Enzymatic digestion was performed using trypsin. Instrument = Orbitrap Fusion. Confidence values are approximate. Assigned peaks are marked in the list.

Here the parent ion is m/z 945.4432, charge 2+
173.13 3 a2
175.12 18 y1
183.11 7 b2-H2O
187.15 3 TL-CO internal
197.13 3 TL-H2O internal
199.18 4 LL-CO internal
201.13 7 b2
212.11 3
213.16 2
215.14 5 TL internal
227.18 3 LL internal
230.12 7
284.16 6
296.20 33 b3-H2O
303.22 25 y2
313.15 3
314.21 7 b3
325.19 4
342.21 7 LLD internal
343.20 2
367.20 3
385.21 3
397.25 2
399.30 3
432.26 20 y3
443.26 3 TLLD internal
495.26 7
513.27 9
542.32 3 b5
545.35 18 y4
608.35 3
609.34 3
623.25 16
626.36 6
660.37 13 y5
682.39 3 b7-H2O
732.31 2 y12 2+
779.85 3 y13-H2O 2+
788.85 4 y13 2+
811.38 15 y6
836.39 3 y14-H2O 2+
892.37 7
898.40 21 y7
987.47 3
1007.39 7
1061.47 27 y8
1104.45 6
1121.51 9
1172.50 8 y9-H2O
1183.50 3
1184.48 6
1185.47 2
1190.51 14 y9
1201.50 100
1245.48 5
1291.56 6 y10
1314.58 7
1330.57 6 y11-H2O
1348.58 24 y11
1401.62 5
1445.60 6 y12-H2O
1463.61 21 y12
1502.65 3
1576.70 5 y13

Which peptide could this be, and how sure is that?
* VTLLDGTEYSC[Trioxidation]DLEKR	90%

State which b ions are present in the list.
b2, b3 and b5.